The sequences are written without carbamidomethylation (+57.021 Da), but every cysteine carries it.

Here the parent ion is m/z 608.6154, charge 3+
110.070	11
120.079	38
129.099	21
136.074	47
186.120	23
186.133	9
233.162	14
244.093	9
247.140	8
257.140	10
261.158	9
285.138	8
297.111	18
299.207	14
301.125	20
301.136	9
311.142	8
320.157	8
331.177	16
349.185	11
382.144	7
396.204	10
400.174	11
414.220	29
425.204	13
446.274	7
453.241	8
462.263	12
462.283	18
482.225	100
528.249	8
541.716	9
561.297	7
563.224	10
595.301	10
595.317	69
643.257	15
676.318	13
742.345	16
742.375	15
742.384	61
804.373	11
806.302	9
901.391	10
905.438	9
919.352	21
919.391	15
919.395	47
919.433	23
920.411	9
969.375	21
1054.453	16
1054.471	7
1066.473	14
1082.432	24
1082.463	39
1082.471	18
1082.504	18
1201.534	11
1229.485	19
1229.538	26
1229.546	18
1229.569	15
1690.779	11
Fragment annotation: y2 (297.111); y3 (425.204); y4 (482.225); y5 (595.301); y6 (742.375); y7 (905.438); b3 (414.220); b5 (676.318); b6 (804.373); b7 (919.395); b8 (1082.463); b9 (1229.538); b13 (1690.779); b3-H2O (396.204); b7-H2O (901.391); a8 (1054.471); a9 (1201.534); int(IGK) (299.207); int(GKY) (349.185); int(FIGK) (446.274); int(YHFD) (563.224); immonium H (110.070); immonium F (120.079); immonium Y (136.074)
Leading candidate: IYHFDQDYFIGKYD
Reliability: very strong, 99%
Molecular formula: C88H114N18O25
Calculated mass: 1822.8203 Da
Backbone bonds with an ion: 10 of 13
Observed mass: 1822.824 Da
Order not fixed by the main ion series: I1-H3, F4-D5

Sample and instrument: Peptides were generated by digestion with trypsin.